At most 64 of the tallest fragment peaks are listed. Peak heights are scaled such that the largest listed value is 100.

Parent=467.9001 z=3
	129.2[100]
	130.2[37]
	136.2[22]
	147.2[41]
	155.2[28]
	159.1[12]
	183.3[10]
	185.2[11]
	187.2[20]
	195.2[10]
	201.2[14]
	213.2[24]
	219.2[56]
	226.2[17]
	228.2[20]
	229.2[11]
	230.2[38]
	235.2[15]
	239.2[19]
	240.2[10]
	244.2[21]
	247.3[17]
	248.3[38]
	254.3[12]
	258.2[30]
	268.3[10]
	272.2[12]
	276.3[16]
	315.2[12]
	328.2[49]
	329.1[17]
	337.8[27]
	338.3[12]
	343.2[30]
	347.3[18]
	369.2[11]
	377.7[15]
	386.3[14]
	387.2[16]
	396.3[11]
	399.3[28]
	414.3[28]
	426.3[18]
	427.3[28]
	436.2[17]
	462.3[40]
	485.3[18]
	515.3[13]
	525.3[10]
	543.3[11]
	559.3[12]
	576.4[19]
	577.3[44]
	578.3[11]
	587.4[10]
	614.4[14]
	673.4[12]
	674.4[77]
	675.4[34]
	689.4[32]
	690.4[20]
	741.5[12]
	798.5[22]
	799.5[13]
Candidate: VKDAAENPDDVTK
Confidence: 0.99
Lower-ranked matches: none found
Mods: none
Calculated monoisotopic mass: 1400.6783 Da
Precursor error: +0.1 ppm
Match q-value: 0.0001
Protein: 60S ribosomal protein L13 (552517, A0A7M7RBV3)
Species: Apis mellifera
Stretches of unproven order: V1-K2
Peak assignments: 129.2 = y1-H2O+; 147.2 = y1+; 228.2 = b2+; 230.2 = y2-H2O+; 248.3 = y2+; 337.8 = y6++; 343.2 = b3+; 347.3 = y3+; 396.3 = b4-H2O+; 414.3 = b4+; 462.3 = y4+; 485.3 = b5+; 559.3 = y5-H2O+; 577.3 = y5+; 578.3 = y5+ 13C; 614.4 = b6+; 674.4 = y6+; 675.4 = y6+ 13C

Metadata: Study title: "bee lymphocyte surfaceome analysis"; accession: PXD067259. The sample derives from Apis mellifera. The digesting enzyme was trypsin. Run on Orbitrap Exploris 240, fragmented with HCD. Expect fragment mass errors of up to 0.5 m/z.